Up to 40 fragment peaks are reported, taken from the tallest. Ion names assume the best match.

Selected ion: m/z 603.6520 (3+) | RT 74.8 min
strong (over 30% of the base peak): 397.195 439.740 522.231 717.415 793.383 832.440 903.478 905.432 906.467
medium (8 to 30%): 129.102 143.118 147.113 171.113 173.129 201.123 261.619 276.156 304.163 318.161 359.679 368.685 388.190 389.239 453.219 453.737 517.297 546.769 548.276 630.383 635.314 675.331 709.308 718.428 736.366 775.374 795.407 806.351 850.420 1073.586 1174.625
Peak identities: {"147.113": "y1 +K", "276.156": "y2 +E", "389.239": "y3 +L", "517.297": "y4 +Q", "630.383": "y5 +L", "717.415": "y6 +S", "832.440": "y7 +D", "903.478": "y8 +A", "1073.586": "y10 +GL", "1174.625": "y11 +T", "522.231": "b5", "261.619": "b5++", "635.314": "b6 +I", "318.161": "b6++", "736.366": "b7 +T", "368.685": "b7++", "793.383": "b8 +G", "397.195": "b8++", "906.467": "b9 +L", "453.737": "b9++", "546.769": "b11++ +AD", "129.102": "y1-H2O", "359.679": "b7-H2O++", "775.374": "b8-H2O", "388.190": "b8-H2O++", "143.118": "int. GL-CO", "171.113": "int. GL", "173.129": "int. SL-CO", "201.123": "int. SL"}
Peptide: PSAHEITGLADSLQLEK
Assignment confidence: near certain
Molecular formula: C78H129N21O28
Calculated monoisotopic mass: 1807.9316 Da
Matched intensity: 76%
Bond coverage: 12 of 16
Precursor neutral mass: 1807.934 Da
Residues the ladder does not order: P1-E5

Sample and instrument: The sample under study is from Homo sapiens. Conditions of this sample: strain: U2OS; treatment: hydroxyurea; time: 24 h; extract: His10-SUMO-2 conjugate purification (denaturing). Proteins were cut into peptides with trypsin. Ions fragmented via HCD.